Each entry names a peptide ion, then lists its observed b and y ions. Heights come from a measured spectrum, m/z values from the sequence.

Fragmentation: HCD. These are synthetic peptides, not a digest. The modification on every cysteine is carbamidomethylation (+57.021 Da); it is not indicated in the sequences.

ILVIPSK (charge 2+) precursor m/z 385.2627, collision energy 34
147.113	16	y_1
227.175	14	b_2
234.145	24	y_2
331.198	100	y_3
444.282	13	y_4
543.350	7	y_5
656.434	4	y_6

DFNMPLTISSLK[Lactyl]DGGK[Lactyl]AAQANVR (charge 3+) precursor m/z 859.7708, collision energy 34
175.119	100	y_1
263.103	18	b_2
274.187	19	y_2
377.146	27	b_3
459.267	10	y_4
587.326	14	y_5
658.363	39	y_6
729.400	34	y_7
929.516	12	y_8
1043.559	18	y_10
1158.586	27	y_11

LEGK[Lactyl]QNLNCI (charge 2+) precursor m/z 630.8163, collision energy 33
132.102	19	y_1
243.134	100	b_2
300.155	33	b_3
371.690	10	b_6++
500.271	52	b_4
628.330	32	b_5
742.373	79	b_6
855.457	44	b_7
969.500	15	b_8

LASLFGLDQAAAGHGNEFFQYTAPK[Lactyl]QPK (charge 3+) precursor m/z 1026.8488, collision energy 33
122.586	1	y_2++
147.113	5	y_1
185.128	31	b_2
244.166	38	y_2
272.160	52	b_3
372.224	9	y_3
385.245	5	b_4
532.313	2	b_5
572.340	4	y_4
589.334	3	b_6
669.393	100	y_5
740.430	26	y_6
762.384	2	b_16++
817.445	3	b_8
841.478	26	y_7
932.455	4	y_15++
960.966	4	y_16++
996.484	6	y_17++
1004.541	24	y_8
1032.003	3	y_18++
1067.521	5	y_19++
1131.551	3	y_20++
1132.600	14	y_9
1189.064	8	y_21++
1245.606	3	y_22++
1274.117	19	y_23++
1279.668	11	y_10
1347.651	11	y_24++
1426.737	8	y_11
1555.779	5	y_12
1726.844	11	y_14

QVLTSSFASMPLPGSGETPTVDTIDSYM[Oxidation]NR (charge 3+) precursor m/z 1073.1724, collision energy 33
175.119	59	y_1
228.134	47	b_2
341.218	19	b_3
436.197	11	y_3
686.293	49	y_5
714.327	25	y_12++
801.320	54	y_6
834.436	15	b_8
914.404	24	y_7
921.468	19	b_9
978.436	78	y_18++
1015.451	33	y_8
1052.508	32	b_10
1130.478	71	y_9
1229.547	37	y_10
1262.645	16	b_12
1330.594	14	y_11
1427.647	100	y_12
1528.695	22	y_13

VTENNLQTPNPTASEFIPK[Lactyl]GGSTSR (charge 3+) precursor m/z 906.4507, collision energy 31
175.119	14	y_1
182.103	1	y_3++
201.123	3	b_2
262.151	3	y_2
330.166	1	b_3
363.199	2	y_3
431.225	34	y_8++
444.209	2	b_4
450.231	1	y_4
487.767	3	y_9++
507.252	1	y_5
558.252	1	b_5
561.301	1	y_10++
564.274	9	y_6
671.336	11	b_6
755.381	1	y_14++
764.390	8	y_7
799.394	12	b_7
860.929	2	y_16++
861.442	100	y_8
900.442	8	b_8
909.455	1	y_17++
959.979	1	y_18++
974.527	13	y_9
1111.538	6	b_10
1121.595	14	y_10
1178.077	2	b_22++
1228.601	1	b_23++
1250.638	1	y_11
1337.670	9	y_12
1380.675	1	b_13
1408.707	4	y_13
1596.750	1	b_15
1817.903	1	y_17

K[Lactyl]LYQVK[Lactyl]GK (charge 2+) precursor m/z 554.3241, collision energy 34
147.113	17	y_1
204.134	22	y_2
314.207	26	b_2
404.250	51	y_3
477.271	13	b_3
503.319	33	y_4
605.329	4	b_4
631.377	15	y_5
704.398	4	b_5
794.441	100	y_6
907.525	25	y_7

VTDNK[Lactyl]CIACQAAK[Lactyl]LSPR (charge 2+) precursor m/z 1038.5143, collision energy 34
175.119	39	y_1
201.123	11	b_2
272.172	69	y_2
316.150	10	b_3
359.204	100	y_3
430.193	47	b_4
472.288	48	y_4
630.309	52	b_5
672.404	46	y_5
743.441	46	y_6
814.478	55	y_7
942.537	54	y_8
1760.878	13	y_14

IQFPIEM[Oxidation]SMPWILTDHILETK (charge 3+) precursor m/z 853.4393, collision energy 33
147.113	8	y_1
242.150	100	b_2
248.160	18	y_2
370.719	3	y_6++
377.203	4	y_3
389.218	15	b_3
478.756	3	y_8++
490.287	14	y_4
535.298	3	y_9++
591.840	2	y_10++
599.355	1	b_5
603.371	5	y_5
728.398	2	b_6
733.406	12	y_12++
740.430	20	y_6
798.926	2	y_13++
855.457	12	y_7
875.433	3	b_7
915.960	2	y_15++
956.505	26	y_8
962.465	3	b_8
980.481	3	y_16++
1069.589	36	y_9
1085.550	8	y_18++
1093.506	3	b_9
1159.084	4	y_19++
1182.673	17	y_10
1368.752	6	y_11
1465.805	64	y_12
1596.845	3	y_13
1683.877	5	y_14

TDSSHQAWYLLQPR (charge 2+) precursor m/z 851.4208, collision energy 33
175.119	11	y_1
217.082	8	b_2
272.172	30	y_2
304.114	2	b_3
400.230	17	y_3
513.314	17	y_4
528.205	17	b_5
626.398	22	y_5
656.263	25	b_6
656.352	14	y_10++
699.867	3	y_11++
727.301	22	b_7
743.383	9	y_12++
789.462	41	y_6
800.897	2	y_13++
913.380	8	b_8
975.541	65	y_7
1046.578	100	y_8
1076.443	10	b_9
1174.637	74	y_9
1189.527	7	b_10
1302.611	5	b_11
1311.696	10	y_10
1398.728	2	y_11
1430.670	3	b_12
1485.760	2	y_12

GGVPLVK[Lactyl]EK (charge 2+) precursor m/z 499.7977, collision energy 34
115.050	2	b_2
147.113	11	y_1
214.119	8	b_3
276.155	7	y_2
311.171	1	b_4
393.242	100	y_6++
476.271	42	y_3
575.340	78	y_4
688.424	51	y_5
785.477	98	y_6

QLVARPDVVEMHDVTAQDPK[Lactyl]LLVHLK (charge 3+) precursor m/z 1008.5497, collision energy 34
147.113	18	y_1
242.150	15	b_2
260.197	8	y_2
397.256	27	y_3
496.324	13	y_4
568.357	9	b_5
688.361	9	b_12++
745.875	100	b_13++
780.436	12	b_7
795.409	22	b_14++
845.933	11	b_15++
945.481	8	b_17++
978.573	9	b_9
1002.994	35	b_18++
1019.661	63	y_8
1107.616	41	b_10
1134.688	10	y_9
1151.578	13	b_20++
1238.656	45	b_11
1262.747	10	y_10
1333.784	19	y_11
1434.832	23	y_12

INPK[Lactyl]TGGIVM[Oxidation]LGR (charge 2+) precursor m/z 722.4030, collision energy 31
175.119	18	y_1
228.134	20	b_2
232.140	8	y_2
325.187	1	b_3
345.224	2	y_3
460.255	1	y_9++
492.260	9	y_4
525.303	2	b_4
560.313	5	y_10++
591.328	10	y_5
608.840	100	y_11++
626.351	4	b_5
665.861	4	y_12++
740.394	1	b_7
761.434	8	y_7
818.455	22	y_8
853.478	1	b_8
919.503	29	y_9
1099.582	2	b_10
1119.619	6	y_10
1216.672	15	y_11
1269.687	1	b_12